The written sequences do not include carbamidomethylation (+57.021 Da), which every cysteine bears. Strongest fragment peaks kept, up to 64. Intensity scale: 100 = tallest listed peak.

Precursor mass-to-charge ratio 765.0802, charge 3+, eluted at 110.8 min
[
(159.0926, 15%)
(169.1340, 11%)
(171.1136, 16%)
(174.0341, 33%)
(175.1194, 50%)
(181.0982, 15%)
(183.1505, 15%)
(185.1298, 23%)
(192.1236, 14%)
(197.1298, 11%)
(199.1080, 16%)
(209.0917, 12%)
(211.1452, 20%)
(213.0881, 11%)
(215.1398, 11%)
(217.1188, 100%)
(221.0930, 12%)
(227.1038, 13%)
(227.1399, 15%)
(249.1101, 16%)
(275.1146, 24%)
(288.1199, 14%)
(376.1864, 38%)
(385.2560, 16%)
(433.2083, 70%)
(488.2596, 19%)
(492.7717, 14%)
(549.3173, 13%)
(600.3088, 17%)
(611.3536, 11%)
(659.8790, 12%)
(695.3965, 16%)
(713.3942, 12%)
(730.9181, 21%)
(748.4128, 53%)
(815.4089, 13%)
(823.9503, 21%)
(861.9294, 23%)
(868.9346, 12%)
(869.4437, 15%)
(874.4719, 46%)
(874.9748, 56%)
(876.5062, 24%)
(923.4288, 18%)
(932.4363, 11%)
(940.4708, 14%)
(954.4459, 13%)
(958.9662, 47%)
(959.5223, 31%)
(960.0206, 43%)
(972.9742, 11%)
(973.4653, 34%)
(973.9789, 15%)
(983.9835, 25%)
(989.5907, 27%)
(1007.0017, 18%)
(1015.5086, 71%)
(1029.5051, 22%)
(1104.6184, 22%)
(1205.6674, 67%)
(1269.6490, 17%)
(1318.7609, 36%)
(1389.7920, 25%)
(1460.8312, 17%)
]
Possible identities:
1) (+27.99)-ALYGLTDAAALTDLKFLANQR [likely, 75%]
Precursor neutral mass: 2292.219 Da
Marked peaks: int GL at 171.1136 | y1 at 175.1194 | a2 at 185.1298 | int LT-H2O at 197.1298 | int LT at 215.1398 | int YG at 221.0930 | int TDA at 288.1199 | b3 at 376.1864 | b4 at 433.2083 | y4 at 488.2596 | y11 2+ at 659.8790 | y12 2+ at 695.3965 | y13 2+ at 730.9181 | y6 at 748.4128 | y15 2+ at 823.9503 | y16 2+ at 874.4719 | y16 2+ isotope at 874.9748 | y7 at 876.5062 | y18 2+ at 959.5223 | y18 2+ isotope at 960.0206 | y8 at 989.5907 | y9 at 1104.6184 | y10 at 1205.6674 | y11 at 1318.7609 | y12 at 1389.7920 | y13 at 1460.8312

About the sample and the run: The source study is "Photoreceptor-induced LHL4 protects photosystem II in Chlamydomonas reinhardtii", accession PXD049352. Species: Chlamydomonas reinhardtii. The protein sample was treated with trypsin for digestion. For these measurements the instrument was Orbitrap Exploris 480.